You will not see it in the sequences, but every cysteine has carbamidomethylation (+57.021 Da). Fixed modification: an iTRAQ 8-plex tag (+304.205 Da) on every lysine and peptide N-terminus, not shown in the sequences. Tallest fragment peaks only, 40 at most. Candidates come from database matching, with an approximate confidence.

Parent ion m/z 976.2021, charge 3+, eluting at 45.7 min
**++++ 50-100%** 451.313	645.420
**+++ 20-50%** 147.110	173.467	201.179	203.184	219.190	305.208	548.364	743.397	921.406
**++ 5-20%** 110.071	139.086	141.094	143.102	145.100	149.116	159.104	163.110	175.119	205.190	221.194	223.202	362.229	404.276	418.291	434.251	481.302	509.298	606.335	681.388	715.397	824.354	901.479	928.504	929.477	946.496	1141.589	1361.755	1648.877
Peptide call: ETAHWKPPPWNDVDPPK - near certain
Modified residues: only the fixed ones | Mass error: -2.1 ppm | Bonds covered: 8 of 16 | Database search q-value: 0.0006
Fragment ions: {"110.071": "immonium H", "305.208": "intact tag", "434.251": "b1", "451.313": "y1", "548.364": "y2", "606.335": "b3", "645.420": "y3", "681.388": "b6 2+", "715.397": "a4", "743.397": "b4", "901.479": "a5", "929.477": "b5", "1141.589": "b14 2+", "1361.755": "b6"}

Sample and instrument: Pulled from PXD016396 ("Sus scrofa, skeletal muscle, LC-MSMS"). The sample under study is from Sus scrofa domesticus. The sample: run type: fraction series; strain: Duroc x Landrace x Large White crossbred; material: longissimus dorsi skeletal muscle; multiplexed diets: control (1.31% lysine), lysine deficiency (0.83% lysine), lysine rescue, pooled reference; fraction: 14. Proteolysis: trypsin. These are HCD spectra acquired on Orbitrap Fusion.